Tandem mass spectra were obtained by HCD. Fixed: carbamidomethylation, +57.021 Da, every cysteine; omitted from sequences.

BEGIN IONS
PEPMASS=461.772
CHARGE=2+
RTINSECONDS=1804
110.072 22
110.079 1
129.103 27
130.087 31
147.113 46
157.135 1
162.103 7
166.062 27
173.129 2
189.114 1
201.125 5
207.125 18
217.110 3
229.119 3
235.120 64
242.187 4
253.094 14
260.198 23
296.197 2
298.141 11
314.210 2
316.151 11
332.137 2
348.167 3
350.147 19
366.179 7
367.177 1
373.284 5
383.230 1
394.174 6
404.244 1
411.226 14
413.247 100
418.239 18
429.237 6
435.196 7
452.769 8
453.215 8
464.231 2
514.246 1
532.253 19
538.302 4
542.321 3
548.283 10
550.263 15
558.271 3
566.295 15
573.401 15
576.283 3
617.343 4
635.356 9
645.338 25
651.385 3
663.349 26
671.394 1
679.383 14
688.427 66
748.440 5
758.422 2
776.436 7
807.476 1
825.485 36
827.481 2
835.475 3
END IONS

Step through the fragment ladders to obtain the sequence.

The 2+ precursor at m/z 461.772 corresponds to a neutral mass of 921.529 Da.

In the y series, reading runs from the C-terminus and begins at water plus a proton (19.018):
y1 147.113: +128.095 = K
y2 260.198: +113.085 = L/I
y3 373.284: +113.086 = L/I
y5 573.401: +200.117 = a gap that fits L/I + S, or T + V (order open)
y6 688.427: +115.026 = D
y7 825.485: +137.058 = H
From the final y ion to the whole peptide (MH+): 97.05 = P

From the N-terminus, the b series, with one proton (1.007) as its origin:
b2 235.120: +234.113 = a gap that fits A + Y, or F + S, or H + P (order open)
b3 350.147: +115.027 = D
b5 550.263: +200.116 = a gap that fits L/I + S, or T + V (order open)
b6 663.349: +113.086 = L/I
b7 776.436: +113.087 = L/I
Last b ion to whole peptide (MH+, less water): 128.09 = K

That gives PHD{200.116}LLK; these steps do not settle the rest. L is written for L/I.

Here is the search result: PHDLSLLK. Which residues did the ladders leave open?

LS accounts for the 200.116 gap (calc. 200.116).
The peptide's calculated mass is 921.528 Da.

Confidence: 99%
Ion assignments:
147.113,y1
260.198,y2
373.284,y3
573.401,y5
688.427,y6
825.485,y7
413.247,y7 2+
235.120,b2
350.147,b3
550.263,b5
663.349,b6
776.436,b7
129.103,y1-H2O
130.087,y1-NH3
242.187,y2-H2O
671.394,y6-NH3
807.476,y7-H2O
404.244,y7-H2O 2+
217.110,b2-H2O
332.137,b3-H2O
532.253,b5-H2O
645.338,b6-H2O
758.422,b7-H2O
207.125,a2
635.356,a6
748.440,a7
452.769,p-H2O 2+
173.129,int. LS-CO
201.125,int. LS
229.119,int. DL
253.094,int. HD
296.197,int. LSL-H2O
298.141,int. DLS-H2O
314.210,int. LSL
316.151,int. DLS
366.179,int. HDL
429.237,int. DLSL
453.215,int. HDLS
110.072,H immonium